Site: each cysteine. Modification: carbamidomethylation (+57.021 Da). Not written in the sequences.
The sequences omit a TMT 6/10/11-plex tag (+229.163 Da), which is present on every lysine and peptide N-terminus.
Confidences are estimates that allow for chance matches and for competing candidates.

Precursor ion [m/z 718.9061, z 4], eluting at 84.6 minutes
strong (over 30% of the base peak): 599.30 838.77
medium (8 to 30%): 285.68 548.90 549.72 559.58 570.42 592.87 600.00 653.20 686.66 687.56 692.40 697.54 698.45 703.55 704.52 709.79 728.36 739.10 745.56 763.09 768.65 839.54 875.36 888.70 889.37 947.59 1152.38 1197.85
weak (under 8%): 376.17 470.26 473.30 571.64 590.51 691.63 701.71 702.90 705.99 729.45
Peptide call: AAPSTAPAEATPPKPGEAEAPPK
Match confidence: 90%
Formula: C120[13C]12H213N28[15N]3O39
Bond coverage: 7 of 22
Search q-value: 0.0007
Measured neutral mass: 2871.595 Da
Order not shown by the fragments: A1-A6, P7-A10, P12-K14, P15-A20
What each peak is:
376.17 → y1
473.30 → y2
570.42 → y3
285.68 → y3++
838.77 → y12++
559.58 → y12+++
889.37 → y13++
728.36 → b6
548.90 → b10++
1197.85 → b11
599.30 → b11++
875.36 → b14++
1152.38 → b20++
590.51 → b11-H2O++
729.45 → b6 iso1

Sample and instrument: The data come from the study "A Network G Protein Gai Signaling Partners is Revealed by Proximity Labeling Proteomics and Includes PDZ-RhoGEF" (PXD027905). The sample analysed here came from Homo sapiens. The study used BioID2 proximity labeling in intact cells to find proteins that selectively interact with the GTP-bound (active) form of Gαi1. Biotinylated proteins from cells expressing BioID2-tagged Gαi1 constructs, including a constitutively active mutant, were compared by TMT 10-plex quantitative proteomics. All conditions are multiplexed in one pooled, fractionated sample. Digested with trypsin. Acquired on Orbitrap Fusion with CID. Fragment m/z values are accurate only to about 0.5.